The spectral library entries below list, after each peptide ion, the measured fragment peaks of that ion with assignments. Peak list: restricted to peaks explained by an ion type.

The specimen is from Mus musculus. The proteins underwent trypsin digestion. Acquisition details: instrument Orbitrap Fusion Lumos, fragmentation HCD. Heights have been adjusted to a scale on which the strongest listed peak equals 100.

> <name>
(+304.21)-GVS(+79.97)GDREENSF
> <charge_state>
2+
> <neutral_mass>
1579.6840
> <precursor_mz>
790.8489
| m/z (Th) | intensity | annotation |
| ---: | ---: | ---: |
| 253.118 | 2 | y2 |
| 305.214 | 6 | whole tag |
| 362.236 | 5 | b1 |
| 429.741 | 4 | b6-H3PO4++ |
| 433.309 | 2 | a2 |
| 461.304 | 3 | b2 |
| 494.263 | 2 | b7-H3PO4++ |
| 530.326 | 6 | b3-H3PO4 |
| 558.784 | 4 | b8-H3PO4++ |
| 615.805 | 4 | b9-H3PO4++ |
| 659.321 | 5 | b10-H3PO4++ |
| 702.374 | 7 | b5-H3PO4 |
| 741.861 | 100 | p-H3PO4++ |
| 764.321 | 2 | y6-NH3 |
| 781.347 | 17 | y6 |
| 953.395 | 8 | y8 |
| 1022.416 | 3 | y9-H3PO4 |
| 1310.573 | 5 | b9-H2O |
END
Posterior probability: 0.99

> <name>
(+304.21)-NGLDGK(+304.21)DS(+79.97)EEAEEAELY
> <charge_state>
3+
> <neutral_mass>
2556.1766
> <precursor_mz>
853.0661
| m/z (Th) | intensity | annotation |
| ---: | ---: | ---: |
| 182.081 | 63 | y1 |
| 295.165 | 42 | y2 |
| 305.214 | 100 | whole tag |
| 419.257 | 43 | b1 |
| 476.279 | 40 | b2 |
| 589.364 | 38 | b3 |
| 597.360 | 97 | b6++ |
| 654.873 | 76 | b7++ |
| 689.384 | 48 | b8-H3PO4++ |
| 704.388 | 86 | b4 |
| 753.905 | 90 | b9-H3PO4++ |
| 818.426 | 99 | b10-H3PO4++ |
| 867.415 | 60 | b10++ |
| 918.465 | 48 | b12-H3PO4++ |
| 982.988 | 70 | b13-H3PO4++ |
| 1018.504 | 40 | b14-H3PO4++ |
END
Posterior probability: 0.99

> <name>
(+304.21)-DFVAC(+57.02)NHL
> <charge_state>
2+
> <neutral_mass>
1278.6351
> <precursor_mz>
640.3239
| m/z (Th) | intensity | annotation |
| ---: | ---: | ---: |
| 110.071 | 100 | immonium H |
| 120.081 | 8 | immonium F |
| 224.114 | 10 | int NH-CO |
| 251.150 | 11 | y2-H2O |
| 252.109 | 12 | int NH |
| 269.160 | 56 | y2 |
| 275.081 | 5 | int C(+57.02)N |
| 305.214 | 15 | whole tag |
| 366.177 | 9 | y3-NH3 |
| 383.203 | 10 | y3 |
| 412.139 | 6 | int C(+57.02)NH |
| 420.241 | 33 | b1 |
| 526.207 | 11 | y4-NH3 |
| 539.314 | 10 | a2 |
| 543.233 | 14 | y4 |
| 567.309 | 54 | b2 |
| 574.777 | 12 | b7++ |
| 597.244 | 12 | y5-NH3 |
| 614.271 | 16 | y5 |
| 631.811 | 26 | p-NH3++ |
| 638.382 | 15 | a3 |
| 666.377 | 72 | b3 |
| 737.414 | 62 | b4 |
| 843.379 | 6 | y7-NH3 |
| 860.407 | 8 | y7 |
| 869.450 | 16 | a5 |
| 897.444 | 39 | b5 |
| 983.492 | 12 | a6 |
| 1011.487 | 59 | b6 |
END
Posterior probability: 0.99